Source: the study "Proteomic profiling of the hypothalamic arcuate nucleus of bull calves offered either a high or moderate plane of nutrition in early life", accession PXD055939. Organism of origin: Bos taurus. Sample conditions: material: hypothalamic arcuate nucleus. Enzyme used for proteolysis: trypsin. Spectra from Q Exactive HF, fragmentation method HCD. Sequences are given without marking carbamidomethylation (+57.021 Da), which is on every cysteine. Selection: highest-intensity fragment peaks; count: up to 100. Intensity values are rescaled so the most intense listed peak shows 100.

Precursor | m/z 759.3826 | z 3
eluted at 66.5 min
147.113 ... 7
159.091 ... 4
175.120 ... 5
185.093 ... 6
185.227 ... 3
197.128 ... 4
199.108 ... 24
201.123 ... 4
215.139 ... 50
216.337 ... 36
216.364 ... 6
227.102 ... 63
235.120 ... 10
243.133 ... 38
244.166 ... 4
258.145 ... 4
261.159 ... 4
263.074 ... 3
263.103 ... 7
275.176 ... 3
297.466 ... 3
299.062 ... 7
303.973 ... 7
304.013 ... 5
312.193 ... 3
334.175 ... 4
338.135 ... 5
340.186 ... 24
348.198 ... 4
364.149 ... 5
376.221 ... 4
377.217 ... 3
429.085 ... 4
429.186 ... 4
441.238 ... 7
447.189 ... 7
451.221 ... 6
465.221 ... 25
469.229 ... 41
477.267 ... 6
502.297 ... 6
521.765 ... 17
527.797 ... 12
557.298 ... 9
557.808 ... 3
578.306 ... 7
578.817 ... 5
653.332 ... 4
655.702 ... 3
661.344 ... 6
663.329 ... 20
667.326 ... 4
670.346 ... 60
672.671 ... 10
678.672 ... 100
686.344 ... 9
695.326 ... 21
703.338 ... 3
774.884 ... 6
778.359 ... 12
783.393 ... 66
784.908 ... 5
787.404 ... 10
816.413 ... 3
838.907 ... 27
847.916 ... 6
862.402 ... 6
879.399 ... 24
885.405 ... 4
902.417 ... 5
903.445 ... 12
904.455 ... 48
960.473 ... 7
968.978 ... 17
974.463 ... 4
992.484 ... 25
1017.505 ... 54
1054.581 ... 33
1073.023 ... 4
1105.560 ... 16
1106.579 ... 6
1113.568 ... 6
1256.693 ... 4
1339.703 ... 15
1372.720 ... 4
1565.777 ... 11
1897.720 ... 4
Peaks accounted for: 147.11 y1 +K; 275.18 y2 +Q; 376.22 y3 +T; 477.27 y4 +T; 663.33 y6 +GE; 778.36 y7 +N[Deamidated]; 879.40 y8 +T; 992.48 y9 +L; 1105.56 y10 +L; 1339.70 y12 +PH; 670.35 y12++; 1565.78 y14 +PE; 783.39 y14++; 847.92 y15++ +E; 904.46 y16++ +L; 968.98 y17++ +E; 1017.51 y18++ +P; 678.67 y18+++; 243.13 b2 +LE; 340.19 b3 +P; 469.23 b4 +E; 258.15 y2-NH3; 661.34 y12-H2O++; 774.88 y14-NH3++; 838.91 y15-H2O++; 960.47 y17-NH3++; 1073.02 y19-H2O++; 451.22 b4-H2O; 215.14 a2; 312.19 a3; 441.24 a4; 199.11 internal EP-CO; 227.10 internal EP; 235.12 internal PH; 695.33 internal PELEPE
Assignment: LEPELEPEPHLLTN[Deamidated]GETTQK (confidence 0.99)
Modified residues: deamidation on N14
Precursor error: +1.8 ppm
Share of listed intensity explained: 69%
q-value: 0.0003
Source protein: Drebrin (DBN1, A0A3S5ZP47)
Location: 626-645
Organism: Bos taurus
Neutral mass: 2275.126 Da